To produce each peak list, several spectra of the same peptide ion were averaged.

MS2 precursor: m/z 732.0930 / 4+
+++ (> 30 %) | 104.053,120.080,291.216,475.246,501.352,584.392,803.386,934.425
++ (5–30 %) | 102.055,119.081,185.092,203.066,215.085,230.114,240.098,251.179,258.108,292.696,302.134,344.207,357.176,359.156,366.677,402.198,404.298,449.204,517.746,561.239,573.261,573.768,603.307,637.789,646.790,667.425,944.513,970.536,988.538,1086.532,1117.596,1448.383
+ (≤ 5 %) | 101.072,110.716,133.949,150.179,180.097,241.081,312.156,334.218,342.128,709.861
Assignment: [+144.1021]-AQMQEAMTQEVSDVFSDTTT[+79.9663]PIK[+144.1021] - very likely
Modified residues: an iTRAQ 4-plex tag on the N-terminus, phosphorylation on T20 and an iTRAQ 4-plex tag on K23 | Molecular formula: C115[13C]6H198N29[15N]2O46PS2 | Calculated monoisotopic mass: 2924.3428 Da | Explained intensity: 75% | Protein: Vinculin (Vcl, Q64727) | Location: 585-607 | Taxon: Mus musculus | Residues whose order the peaks leave open: A1-Q2, E5-A6, T8-F15, S16-T20
Peak identities:
Q immonium: 101.072
E immonium: 102.055
M immonium: 104.053
F immonium: 120.080
internal-SD: 203.066
internal-TQ: 230.114
internal-QE-H2O: 240.098
y3++: 251.179
internal-QE: 258.108
y1+: 291.216
y4-H3PO4++: 292.696
internal-VSD: 302.134
b2+: 344.207
internal-QEV: 357.176
internal-TQE: 359.156
y2+: 404.298
internal-SDVF: 449.204
b3+: 475.246
y3+: 501.352
y4-H3PO4+: 584.392
b4+: 603.307
b6+: 803.386
b7+: 934.425
y8-H3PO4+: 988.538
y8+: 1086.532

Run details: Sample species: Mus musculus. Frag. method: HCD.